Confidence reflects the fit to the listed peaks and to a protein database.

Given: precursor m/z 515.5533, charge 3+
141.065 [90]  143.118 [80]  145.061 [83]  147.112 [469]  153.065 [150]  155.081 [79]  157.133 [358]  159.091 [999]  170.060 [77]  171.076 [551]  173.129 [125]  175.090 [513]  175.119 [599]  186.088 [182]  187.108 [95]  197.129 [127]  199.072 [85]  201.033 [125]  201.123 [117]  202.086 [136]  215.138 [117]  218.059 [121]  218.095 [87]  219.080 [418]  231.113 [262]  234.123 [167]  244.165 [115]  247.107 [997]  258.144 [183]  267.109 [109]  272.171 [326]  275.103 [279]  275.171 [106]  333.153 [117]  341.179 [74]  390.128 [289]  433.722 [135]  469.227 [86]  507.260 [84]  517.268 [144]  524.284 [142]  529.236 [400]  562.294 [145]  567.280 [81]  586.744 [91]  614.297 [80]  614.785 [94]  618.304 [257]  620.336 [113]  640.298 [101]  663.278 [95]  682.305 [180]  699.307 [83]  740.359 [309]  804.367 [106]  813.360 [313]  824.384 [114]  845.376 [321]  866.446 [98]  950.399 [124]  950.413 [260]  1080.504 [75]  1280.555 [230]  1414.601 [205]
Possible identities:
* MANFMHNTEMYR (confidence 90%)
Molecular formula: C65H97N19O19S3; Theoretical neutral mass: 1543.6370 Da; Intensity explained: 15%; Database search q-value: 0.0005; Source protein: Flavin-containing monooxygenase (fmo-1, G5EDP6); Species: Caenorhabditis elegans; Observed mass: 1543.638 Da; Stretches of unproven order: M1-M5, T8-E9, M10-Y11
Fragment ions:
141.065 [90] [unassigned]  143.118 [80] [unassigned]  145.061 [83] [unassigned]  147.112 [469] [unassigned]  153.065 [150] [unassigned]  155.081 [79] [unassigned]  157.133 [358] [unassigned]  159.091 [999] [unassigned]  170.060 [77] [unassigned]  171.076 [551] [unassigned]  173.129 [125] [unassigned]  175.090 [513] [a2]  175.119 [599] [y1]  186.088 [182] [unassigned]  187.108 [95] [unassigned]  197.129 [127] [unassigned]  199.072 [85] [unassigned]  201.033 [125] [unassigned]  201.123 [117] [unassigned]  202.086 [136] [unassigned]  215.138 [117] [unassigned]  218.059 [121] [unassigned]  218.095 [87] [unassigned]  219.080 [418] [unassigned]  231.113 [262] [unassigned]  234.123 [167] [unassigned]  244.165 [115] [unassigned]  247.107 [997] [unassigned]  258.144 [183] [unassigned]  267.109 [109] [unassigned]  272.171 [326] [unassigned]  275.103 [279] [unassigned]  275.171 [106] [unassigned]  333.153 [117] [unassigned]  341.179 [74] [unassigned]  390.128 [289] [unassigned]  433.722 [135] [unassigned]  469.227 [86] [y3]  507.260 [84] [unassigned]  517.268 [144] [unassigned]  524.284 [142] [unassigned]  529.236 [400] [unassigned]  562.294 [145] [unassigned]  567.280 [81] [unassigned]  586.744 [91] [unassigned]  614.297 [80] [unassigned]  614.785 [94] [unassigned]  618.304 [257] [unassigned]  620.336 [113] [unassigned]  640.298 [101] [unassigned]  663.278 [95] [y10-NH3²⁺]  682.305 [180] [unassigned]  699.307 [83] [y5]  740.359 [309] [unassigned]  804.367 [106] [unassigned]  813.360 [313] [y6]  824.384 [114] [unassigned]  845.376 [321] [unassigned]  866.446 [98] [unassigned]  950.399 [124] [unassigned]  950.413 [260] [y7]  1080.504 [75] [unassigned]  1280.555 [230] [unassigned]  1414.601 [205] [unassigned]

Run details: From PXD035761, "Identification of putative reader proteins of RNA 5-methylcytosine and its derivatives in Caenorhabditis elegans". Organism of origin: Caenorhabditis elegans. Conditions of this sample: material: whole worm lysate, RNA bait pulldown; time: gravid adult; medium: NGM plates with E. coli HB101. Digestion: trypsin. Analysis was carried out on Q Exactive. Fragment peaks have been charge-reduced to 1+ wherever their charge could be determined.